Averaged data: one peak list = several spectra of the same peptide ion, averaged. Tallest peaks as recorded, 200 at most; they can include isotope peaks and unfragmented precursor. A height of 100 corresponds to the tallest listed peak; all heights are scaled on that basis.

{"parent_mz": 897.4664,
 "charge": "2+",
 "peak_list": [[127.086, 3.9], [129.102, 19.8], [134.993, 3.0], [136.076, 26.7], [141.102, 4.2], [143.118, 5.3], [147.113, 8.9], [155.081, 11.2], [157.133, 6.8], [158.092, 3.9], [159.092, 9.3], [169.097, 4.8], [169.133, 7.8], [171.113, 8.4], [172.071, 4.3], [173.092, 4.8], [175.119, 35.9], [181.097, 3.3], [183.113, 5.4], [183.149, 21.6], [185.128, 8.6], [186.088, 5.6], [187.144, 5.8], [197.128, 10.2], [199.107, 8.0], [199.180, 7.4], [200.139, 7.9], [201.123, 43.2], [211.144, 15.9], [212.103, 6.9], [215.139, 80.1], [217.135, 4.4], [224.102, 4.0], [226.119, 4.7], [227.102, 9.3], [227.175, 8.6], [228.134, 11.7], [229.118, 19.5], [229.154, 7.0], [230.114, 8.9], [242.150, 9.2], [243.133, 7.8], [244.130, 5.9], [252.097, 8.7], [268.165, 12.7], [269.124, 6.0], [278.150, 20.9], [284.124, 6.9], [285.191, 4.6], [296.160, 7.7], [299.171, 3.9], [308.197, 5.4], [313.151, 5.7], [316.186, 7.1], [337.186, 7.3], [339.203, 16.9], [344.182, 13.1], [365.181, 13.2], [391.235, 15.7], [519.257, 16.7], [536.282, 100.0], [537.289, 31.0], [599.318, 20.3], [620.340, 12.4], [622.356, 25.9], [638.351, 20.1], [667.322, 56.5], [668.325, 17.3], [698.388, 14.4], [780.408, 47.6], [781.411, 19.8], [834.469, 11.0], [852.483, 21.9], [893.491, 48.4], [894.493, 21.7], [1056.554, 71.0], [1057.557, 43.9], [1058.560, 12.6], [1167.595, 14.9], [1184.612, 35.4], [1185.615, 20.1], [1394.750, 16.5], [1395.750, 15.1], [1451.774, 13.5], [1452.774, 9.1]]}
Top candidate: DLNGPLQYLLMPTYR, probability 99%
Molecular formula: C82H128N20O23S; Protein's organism: Escherichia coli
Annotation:
- 175.119: y1
- 536.282: y4
- 667.322: y5
- 780.408: y6
- 893.491: y7
- 1056.554: y8
- 1184.612: y9
- 1394.750: y11
- 1451.774: y12
- 229.118: b2
- 158.092: y1-NH3
- 519.257: y4-NH3
- 1167.595: y9-NH3
- 201.123: a2
- 127.086: int GP-CO
- 155.081: int GP
- 171.113: int PT-CO
- 172.071: int NG
- 181.097: int PT-H2O
- 183.149: int PL-CO
- 199.107: int PT
- 199.180: int LL-CO
- 200.139: int LN-CO
- 211.144: int PL
- 227.175: int LL
- 228.134: int LN
- 242.150: int LQ
- 268.165: int GPL
- 269.124: int NGP
- 339.203: int PLQ
- 136.076: imm. Y
- 537.289: y4 iso1
- 668.325: y5 iso1
- 781.411: y6 iso1
- 894.493: y7 iso1
- 1057.557: y8 iso1
- 1058.560: y8 iso2
- 1185.615: y9 iso1
- 1395.750: y11 iso1
- 1452.774: y12 iso1

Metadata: Source species: Escherichia coli. Fragmentation was carried out by HCD.